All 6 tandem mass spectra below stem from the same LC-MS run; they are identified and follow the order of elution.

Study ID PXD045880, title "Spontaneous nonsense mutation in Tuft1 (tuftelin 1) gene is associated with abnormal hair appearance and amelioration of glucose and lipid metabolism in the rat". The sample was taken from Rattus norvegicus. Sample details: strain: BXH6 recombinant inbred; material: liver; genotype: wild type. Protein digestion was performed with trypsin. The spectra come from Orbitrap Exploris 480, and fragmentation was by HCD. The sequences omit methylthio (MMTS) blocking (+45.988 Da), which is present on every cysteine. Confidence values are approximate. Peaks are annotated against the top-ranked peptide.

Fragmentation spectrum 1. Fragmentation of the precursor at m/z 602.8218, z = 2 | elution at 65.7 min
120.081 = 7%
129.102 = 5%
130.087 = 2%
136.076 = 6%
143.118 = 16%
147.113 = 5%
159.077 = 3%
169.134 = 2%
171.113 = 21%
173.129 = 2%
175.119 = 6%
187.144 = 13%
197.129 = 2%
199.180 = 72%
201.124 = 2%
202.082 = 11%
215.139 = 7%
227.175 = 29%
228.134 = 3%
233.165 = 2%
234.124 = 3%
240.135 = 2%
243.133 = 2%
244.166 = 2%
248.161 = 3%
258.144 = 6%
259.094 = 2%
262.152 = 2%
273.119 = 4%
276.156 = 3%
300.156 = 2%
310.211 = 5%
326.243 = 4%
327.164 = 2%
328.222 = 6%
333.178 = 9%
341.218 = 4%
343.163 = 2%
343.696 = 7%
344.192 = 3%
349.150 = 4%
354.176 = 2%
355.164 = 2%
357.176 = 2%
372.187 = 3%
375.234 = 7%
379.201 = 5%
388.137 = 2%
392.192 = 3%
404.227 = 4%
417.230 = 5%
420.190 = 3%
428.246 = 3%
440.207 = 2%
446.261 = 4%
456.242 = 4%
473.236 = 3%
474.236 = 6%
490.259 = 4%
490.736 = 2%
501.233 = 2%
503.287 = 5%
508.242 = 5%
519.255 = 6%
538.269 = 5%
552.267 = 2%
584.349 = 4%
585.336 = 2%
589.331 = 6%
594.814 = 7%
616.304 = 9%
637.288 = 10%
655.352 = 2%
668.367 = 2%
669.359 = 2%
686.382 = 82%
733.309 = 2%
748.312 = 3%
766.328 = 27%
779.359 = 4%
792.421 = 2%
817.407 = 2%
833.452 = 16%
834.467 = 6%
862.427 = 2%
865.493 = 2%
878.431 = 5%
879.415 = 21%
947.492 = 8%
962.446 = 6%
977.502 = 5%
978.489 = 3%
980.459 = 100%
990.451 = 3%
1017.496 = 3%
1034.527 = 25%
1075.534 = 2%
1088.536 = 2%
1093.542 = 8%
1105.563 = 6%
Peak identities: 175.119 -> y1, 262.152 -> y2, 375.234 -> y3, 490.259 -> y4, 589.331 -> y5, 686.382 -> y6, 343.696 -> y6^2, 833.452 -> y7, 417.230 -> y7^2, 947.492 -> y8, 1034.527 -> y9, 1105.563 -> y10, 171.113 -> b2, 258.144 -> b3, 372.187 -> b4, 519.255 -> b5, 616.304 -> b6, 473.236 -> y4-NH3, 668.367 -> y6-H2O, 669.359 -> y6-NH3, 1017.496 -> y9-NH3, 1088.536 -> y10-NH3, 240.135 -> b3-H2O, 354.176 -> b4-H2O, 355.164 -> b4-NH3, 143.118 -> a2, 344.192 -> a4, 273.119 -> internal ASN, 349.150 -> internal SNF, 420.190 -> internal ASNF, 120.081 -> F immonium
Sequence: VASNFPVDLSR, 99%
Chemical formula: C53H85N15O17
Measured neutral mass: 1203.629 Da
Looks chimeric with: LITLEEEMTK [z=2] - 147.113 -> y1, 227.175 -> b2, 248.161 -> y2, 328.222 -> b3, 379.201 -> y3, 508.242 -> y4, 637.288 -> y5, 766.328 -> y6, 879.415 -> y7, 980.459 -> y8, 1093.542 -> y9

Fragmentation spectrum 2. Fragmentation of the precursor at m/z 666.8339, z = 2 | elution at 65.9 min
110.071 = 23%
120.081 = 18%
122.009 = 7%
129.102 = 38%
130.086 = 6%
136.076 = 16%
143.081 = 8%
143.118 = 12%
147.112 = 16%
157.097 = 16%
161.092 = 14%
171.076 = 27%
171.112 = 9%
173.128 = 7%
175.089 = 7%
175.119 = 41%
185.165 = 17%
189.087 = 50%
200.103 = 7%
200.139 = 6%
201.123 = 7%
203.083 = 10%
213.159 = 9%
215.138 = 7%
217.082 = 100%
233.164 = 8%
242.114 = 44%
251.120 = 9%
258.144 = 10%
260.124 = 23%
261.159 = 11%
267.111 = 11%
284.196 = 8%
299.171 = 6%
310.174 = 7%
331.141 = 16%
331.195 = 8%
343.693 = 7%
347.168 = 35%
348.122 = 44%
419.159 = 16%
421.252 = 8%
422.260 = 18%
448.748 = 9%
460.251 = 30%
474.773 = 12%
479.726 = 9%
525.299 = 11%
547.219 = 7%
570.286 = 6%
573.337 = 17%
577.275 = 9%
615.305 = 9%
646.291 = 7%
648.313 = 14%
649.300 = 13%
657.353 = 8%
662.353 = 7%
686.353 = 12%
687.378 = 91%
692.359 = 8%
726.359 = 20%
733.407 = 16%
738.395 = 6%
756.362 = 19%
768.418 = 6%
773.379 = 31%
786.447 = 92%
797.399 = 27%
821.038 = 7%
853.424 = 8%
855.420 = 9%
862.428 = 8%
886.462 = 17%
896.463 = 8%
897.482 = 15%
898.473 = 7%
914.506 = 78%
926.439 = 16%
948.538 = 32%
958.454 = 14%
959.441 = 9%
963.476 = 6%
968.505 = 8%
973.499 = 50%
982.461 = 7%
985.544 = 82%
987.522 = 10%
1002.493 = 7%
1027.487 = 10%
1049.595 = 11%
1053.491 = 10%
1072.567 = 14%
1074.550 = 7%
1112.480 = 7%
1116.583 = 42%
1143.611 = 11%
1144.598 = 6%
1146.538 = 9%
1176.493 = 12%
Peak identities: 175.119 -> y1, 347.168 -> y3, 460.251 -> y4, 573.337 -> y5, 687.378 -> y6, 786.447 -> y7, 914.506 -> y8, 985.544 -> y9, 1116.583 -> y10, 217.082 -> b2, 348.122 -> b3, 419.159 -> b4, 547.219 -> b5, 646.291 -> b6, 897.482 -> y8-NH3, 448.748 -> y8-H2O^2, 189.087 -> a2, 143.118 -> internal LG-CO, 171.112 -> internal LG, 175.089 -> internal MA-CO, 200.103 -> internal AQ, 203.083 -> internal MA, 284.196 -> internal LLG, 299.171 -> internal AQV, 331.141 -> internal MAQ
Sequence: SEMAQVNLLGDR, 99%
Chemical formula: C54H93N17O20S
Measured neutral mass: 1331.653 Da

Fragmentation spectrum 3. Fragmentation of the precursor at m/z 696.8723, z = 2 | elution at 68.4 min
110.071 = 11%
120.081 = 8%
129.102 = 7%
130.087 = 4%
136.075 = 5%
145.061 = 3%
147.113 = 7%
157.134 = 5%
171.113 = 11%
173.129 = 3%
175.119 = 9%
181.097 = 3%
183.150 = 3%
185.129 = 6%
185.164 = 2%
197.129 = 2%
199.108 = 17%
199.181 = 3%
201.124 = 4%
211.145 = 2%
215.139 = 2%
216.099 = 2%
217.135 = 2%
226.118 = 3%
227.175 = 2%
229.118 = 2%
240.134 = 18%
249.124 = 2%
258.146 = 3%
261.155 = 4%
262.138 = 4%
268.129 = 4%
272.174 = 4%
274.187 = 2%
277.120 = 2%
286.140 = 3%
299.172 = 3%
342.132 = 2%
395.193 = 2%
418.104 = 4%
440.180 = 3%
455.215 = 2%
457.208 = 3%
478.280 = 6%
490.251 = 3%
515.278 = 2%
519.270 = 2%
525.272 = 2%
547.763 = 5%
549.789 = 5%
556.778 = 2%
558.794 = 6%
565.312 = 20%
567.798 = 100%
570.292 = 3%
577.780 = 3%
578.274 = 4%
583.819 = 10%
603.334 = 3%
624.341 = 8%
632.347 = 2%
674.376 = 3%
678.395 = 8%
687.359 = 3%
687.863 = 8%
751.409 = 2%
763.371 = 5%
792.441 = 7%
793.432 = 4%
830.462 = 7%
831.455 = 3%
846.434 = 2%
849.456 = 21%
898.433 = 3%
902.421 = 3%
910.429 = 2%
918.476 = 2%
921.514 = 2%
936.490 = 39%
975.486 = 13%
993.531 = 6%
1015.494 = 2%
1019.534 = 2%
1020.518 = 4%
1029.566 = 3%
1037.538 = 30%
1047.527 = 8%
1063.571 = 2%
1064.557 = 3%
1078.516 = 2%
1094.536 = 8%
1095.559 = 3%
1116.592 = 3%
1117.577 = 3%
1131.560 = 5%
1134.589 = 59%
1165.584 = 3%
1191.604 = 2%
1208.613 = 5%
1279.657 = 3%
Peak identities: 147.113 -> y1, 262.138 -> y2, 490.251 -> y4, 603.334 -> y5, 830.462 -> y7, 993.531 -> y8, 1208.613 -> y10, 1279.657 -> y11, 185.129 -> b2, 299.172 -> b3, 129.102 -> y1-H2O, 130.087 -> y1-NH3, 157.134 -> a2, 687.863 -> prec-H2O^2, 136.075 -> Y immonium
Sequence: IANTYNLIEVDK, 90%
Chemical formula: C62H101N15O21
Measured neutral mass: 1391.730 Da
Looks chimeric with: GSLPTSGNISGFVR [z=2] - 145.061 -> b2, 175.119 -> y1, 258.146 -> b3, 274.187 -> y2, 478.280 -> y4, 565.312 -> y5, 678.395 -> y6, 792.441 -> y7, 849.456 -> y8, 936.490 -> y9, 1037.538 -> y10, 1134.589 -> y11

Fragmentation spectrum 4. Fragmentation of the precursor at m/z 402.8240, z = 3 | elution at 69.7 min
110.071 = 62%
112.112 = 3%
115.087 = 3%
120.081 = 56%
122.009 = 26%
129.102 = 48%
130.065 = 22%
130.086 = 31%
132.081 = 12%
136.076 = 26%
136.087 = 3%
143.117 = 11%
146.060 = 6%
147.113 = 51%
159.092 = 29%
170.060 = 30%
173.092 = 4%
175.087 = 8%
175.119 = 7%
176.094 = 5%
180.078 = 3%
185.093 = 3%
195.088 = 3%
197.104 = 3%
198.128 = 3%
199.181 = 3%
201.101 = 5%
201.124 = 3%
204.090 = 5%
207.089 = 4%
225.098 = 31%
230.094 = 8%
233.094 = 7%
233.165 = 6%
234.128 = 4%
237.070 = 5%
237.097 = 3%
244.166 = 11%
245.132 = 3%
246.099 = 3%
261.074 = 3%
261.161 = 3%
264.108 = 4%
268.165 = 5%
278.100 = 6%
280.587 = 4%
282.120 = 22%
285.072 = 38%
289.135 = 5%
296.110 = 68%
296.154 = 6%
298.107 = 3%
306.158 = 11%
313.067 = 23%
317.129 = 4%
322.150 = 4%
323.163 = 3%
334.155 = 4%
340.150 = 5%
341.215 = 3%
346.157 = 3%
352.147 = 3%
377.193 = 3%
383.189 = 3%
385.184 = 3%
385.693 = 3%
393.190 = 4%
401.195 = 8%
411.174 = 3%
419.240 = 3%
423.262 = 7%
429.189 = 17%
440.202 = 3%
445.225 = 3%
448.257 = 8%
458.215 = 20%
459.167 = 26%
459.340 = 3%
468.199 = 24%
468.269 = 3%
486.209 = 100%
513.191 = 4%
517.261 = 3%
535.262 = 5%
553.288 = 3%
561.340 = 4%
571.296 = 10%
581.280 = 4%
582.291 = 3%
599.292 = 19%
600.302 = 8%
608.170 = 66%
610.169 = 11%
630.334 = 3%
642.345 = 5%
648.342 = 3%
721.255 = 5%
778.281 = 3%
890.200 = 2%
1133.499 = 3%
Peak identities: 147.113 -> y1, 296.110 -> y2, 608.170 -> y4, 721.255 -> y5, 778.281 -> y6, 225.098 -> b2, 282.120 -> b3, 429.189 -> b4, 486.209 -> b5, 599.292 -> b6, 129.102 -> y1-H2O, 130.086 -> y1-NH3, 278.100 -> y2-H2O, 207.089 -> b2-H2O, 264.108 -> b3-H2O, 411.174 -> b4-H2O, 468.199 -> b5-H2O, 581.280 -> b6-H2O, 197.104 -> a2, 401.195 -> a4, 458.215 -> a5, 571.296 -> a6, 285.072 -> internal CY-CO, 313.067 -> internal CY, 110.071 -> H immonium, 120.081 -> F immonium, 136.076 -> Y immonium
Sequence: HSGFGLCYCK, 99%
Chemical formula: C51H75N13O13S4
Measured neutral mass: 1205.450 Da

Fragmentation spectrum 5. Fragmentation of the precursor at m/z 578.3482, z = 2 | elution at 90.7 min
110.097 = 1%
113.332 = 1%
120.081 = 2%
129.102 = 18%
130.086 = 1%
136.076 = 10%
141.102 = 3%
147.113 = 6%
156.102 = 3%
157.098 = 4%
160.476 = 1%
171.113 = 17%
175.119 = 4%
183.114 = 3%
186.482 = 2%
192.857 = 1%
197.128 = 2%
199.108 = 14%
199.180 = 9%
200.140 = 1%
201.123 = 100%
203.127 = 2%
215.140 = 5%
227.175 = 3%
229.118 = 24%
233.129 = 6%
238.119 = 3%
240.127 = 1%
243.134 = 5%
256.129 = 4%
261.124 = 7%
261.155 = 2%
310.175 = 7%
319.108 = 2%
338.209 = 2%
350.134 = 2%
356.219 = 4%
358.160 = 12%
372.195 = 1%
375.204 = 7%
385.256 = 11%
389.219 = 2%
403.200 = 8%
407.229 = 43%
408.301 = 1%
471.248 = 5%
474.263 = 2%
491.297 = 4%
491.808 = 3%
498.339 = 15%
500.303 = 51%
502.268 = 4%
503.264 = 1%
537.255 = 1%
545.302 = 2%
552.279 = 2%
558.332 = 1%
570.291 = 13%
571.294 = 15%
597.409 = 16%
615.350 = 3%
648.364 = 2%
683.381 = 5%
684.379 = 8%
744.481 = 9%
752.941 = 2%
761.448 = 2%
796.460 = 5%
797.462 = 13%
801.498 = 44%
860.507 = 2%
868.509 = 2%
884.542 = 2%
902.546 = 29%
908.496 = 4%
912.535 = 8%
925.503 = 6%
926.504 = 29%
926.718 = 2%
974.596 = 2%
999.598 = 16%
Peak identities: 175.119 -> y1, 385.256 -> y3, 498.339 -> y4, 597.409 -> y5, 744.481 -> y6, 801.498 -> y7, 902.546 -> y8, 999.598 -> y9, 500.303 -> y9^2, 157.098 -> b2, 884.542 -> y8-H2O, 491.297 -> y9-H2O^2, 129.102 -> a2, 238.119 -> internal PTG-H2O, 256.129 -> internal PTG, 403.200 -> internal PTGF, 502.268 -> internal PTGFV, 615.350 -> internal PTGFVL, 120.081 -> F immonium
Sequence: GVPTGFVLPIR, 99%
Chemical formula: C55H90N14O13
Measured neutral mass: 1154.682 Da

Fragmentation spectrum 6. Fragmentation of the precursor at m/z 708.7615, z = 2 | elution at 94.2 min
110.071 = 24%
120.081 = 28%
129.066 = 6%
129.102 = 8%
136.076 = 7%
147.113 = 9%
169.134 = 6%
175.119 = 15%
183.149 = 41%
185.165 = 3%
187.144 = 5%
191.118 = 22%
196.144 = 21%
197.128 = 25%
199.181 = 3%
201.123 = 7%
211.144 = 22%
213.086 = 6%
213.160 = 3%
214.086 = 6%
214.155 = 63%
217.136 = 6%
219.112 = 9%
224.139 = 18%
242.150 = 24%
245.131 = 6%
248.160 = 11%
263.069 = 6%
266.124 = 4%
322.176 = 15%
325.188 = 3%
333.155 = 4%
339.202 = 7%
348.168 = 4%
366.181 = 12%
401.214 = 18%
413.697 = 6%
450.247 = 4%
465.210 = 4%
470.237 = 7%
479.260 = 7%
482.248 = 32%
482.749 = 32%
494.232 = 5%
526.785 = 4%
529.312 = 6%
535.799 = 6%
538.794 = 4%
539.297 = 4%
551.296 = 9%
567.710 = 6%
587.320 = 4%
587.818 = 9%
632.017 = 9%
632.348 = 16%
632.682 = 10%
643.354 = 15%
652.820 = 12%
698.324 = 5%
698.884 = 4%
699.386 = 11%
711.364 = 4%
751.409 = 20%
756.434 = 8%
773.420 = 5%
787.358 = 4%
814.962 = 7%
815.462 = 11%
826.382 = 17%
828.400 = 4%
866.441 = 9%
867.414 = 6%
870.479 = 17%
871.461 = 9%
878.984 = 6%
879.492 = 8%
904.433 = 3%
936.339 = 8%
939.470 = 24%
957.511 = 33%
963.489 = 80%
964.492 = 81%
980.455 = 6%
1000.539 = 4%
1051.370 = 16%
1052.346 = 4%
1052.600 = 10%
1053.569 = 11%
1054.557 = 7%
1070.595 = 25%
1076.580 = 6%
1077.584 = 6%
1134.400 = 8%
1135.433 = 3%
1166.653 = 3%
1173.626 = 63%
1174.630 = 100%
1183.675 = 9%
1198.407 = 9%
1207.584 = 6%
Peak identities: 147.113 -> y1, 248.160 -> y2, 936.339 -> y7, 1051.370 -> y8, 1198.407 -> y9, 219.112 -> b2, 129.102 -> y1-H2O, 191.118 -> a2, 120.081 -> F immonium, 136.076 -> Y immonium
Sequence: AFM[Oxidation]DCCNYITK, 90%
Chemical formula: C58H89N13O18S5
Measured neutral mass: 1415.508 Da